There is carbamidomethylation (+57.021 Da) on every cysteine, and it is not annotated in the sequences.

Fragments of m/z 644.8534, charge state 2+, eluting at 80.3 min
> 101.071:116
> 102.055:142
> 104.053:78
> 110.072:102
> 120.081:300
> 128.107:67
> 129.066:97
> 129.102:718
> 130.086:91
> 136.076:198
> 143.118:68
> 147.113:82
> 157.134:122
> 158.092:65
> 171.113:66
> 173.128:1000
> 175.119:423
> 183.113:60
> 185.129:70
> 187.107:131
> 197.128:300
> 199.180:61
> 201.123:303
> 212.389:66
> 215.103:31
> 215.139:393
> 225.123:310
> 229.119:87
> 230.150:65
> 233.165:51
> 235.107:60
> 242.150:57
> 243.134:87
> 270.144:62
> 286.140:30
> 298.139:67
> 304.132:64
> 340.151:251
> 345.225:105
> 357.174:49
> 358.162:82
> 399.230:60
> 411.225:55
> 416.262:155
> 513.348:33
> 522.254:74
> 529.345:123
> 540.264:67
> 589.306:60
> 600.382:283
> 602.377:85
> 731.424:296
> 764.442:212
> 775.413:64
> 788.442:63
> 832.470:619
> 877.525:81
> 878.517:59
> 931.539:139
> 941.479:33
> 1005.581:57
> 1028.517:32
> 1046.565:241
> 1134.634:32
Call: ELDVTMALAGIR, likely; alternatively ELDVTMALAGLR, unlikely
Measured neutral mass: 1287.692 Da
Fragment matches for the leading candidate: int AG-CO 101.071 | a1 102.055 | imm. M 104.053 | int AG 129.066 | int GI-CO 143.118 | int AL-CO 157.134 | y1-NH3 158.092 | int GI 171.113 | int VT-CO 173.128 | y1 175.119 | int VT-H2O 183.113 | int AL 185.129 | int DV-CO 187.107 | int VT 201.123 | int DV 215.103 | a2 215.139 | b2-H2O 225.123 | int LD 229.119 | int LAG 242.150 | b2 243.134 | int TMA 304.132 | b3-H2O 340.151 | y3 345.225 | b3 358.162 | y4-NH3 399.230 | y4 416.262 | y5 529.345 | b5-H2O 540.264 | y6 600.382 | y7 731.424 | y8 832.470 | y9 931.539 | y10 1046.565

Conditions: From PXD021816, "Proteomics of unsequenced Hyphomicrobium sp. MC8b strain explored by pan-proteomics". The sample was prepared from Hyphomicrobium sp. MC8b. Conditions of this sample: strain: MC8b; material: cells; medium: mineral minimal medium; time: exponential phase; genome: PRJEB40967. Proteins were subjected to digestion with trypsin. Mass spectrometer: Q Exactive HF.